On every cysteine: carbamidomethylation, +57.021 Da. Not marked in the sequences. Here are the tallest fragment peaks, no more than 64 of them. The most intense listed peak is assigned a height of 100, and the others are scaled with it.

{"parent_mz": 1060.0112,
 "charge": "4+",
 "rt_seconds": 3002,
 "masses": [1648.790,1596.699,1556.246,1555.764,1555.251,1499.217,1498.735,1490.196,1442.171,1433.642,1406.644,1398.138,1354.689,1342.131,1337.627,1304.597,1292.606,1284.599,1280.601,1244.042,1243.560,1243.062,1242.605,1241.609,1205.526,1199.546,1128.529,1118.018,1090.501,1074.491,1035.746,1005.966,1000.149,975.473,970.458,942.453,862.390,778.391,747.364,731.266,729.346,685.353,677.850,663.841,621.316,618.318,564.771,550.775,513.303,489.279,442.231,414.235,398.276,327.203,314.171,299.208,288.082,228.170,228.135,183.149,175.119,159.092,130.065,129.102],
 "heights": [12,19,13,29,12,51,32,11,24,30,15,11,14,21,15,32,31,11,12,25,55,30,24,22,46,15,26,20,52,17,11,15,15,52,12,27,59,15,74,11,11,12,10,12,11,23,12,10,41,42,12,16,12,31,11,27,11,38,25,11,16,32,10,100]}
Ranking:
1) VKAVDGDEQWILAEVVSYSHATNKYEVDDIDEEGKER, 98%
Calculated mass: 4236.0135 Da
Error: +0.5 ppm
Matched intensity: 73%
Species: Homo sapiens
Precursor neutral mass: 4236.016 Da
Fragment annotation:
y1 175.119
y4 489.279
y5 618.318
y6 747.364
y7 862.390
y8 975.473
y9 1090.501
y10 1205.526
y11 1304.597
y12 1433.642
y13 1596.699
y16 2+ 970.458
y17 2+ 1005.966
y18 2+ 1074.491
y19 2+ 1118.018
y20 2+ 1199.546
y21 2+ 1243.062
y22 2+ 1292.606
y23 2+ 1342.131
y24 2+ 1406.644
y25 2+ 1442.171
y27 2+ 1555.251
y33 3+ 1280.601
b2 228.170
b3 299.208
b4 398.276
b5 513.303
b7 685.353
b9 942.453
b10 1128.529
b10 2+ 564.771
b11 1241.609
b11 2+ 621.316
b12 1354.689
b12 2+ 677.850
y6-H2O 729.346
y24-NH3 2+ 1398.138
y26-NH3 2+ 1490.196
DGD internal 288.082
LAE internal 314.171
KAVD internal 414.235
imm W 159.092
b11 M+1 1242.605
y21 2+ M+1 1243.560
y27 2+ M+1 1555.764

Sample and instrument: The sample originates from Homo sapiens. Proteins were subjected to digestion with trypsin. MS/MS fragmentation: HCD.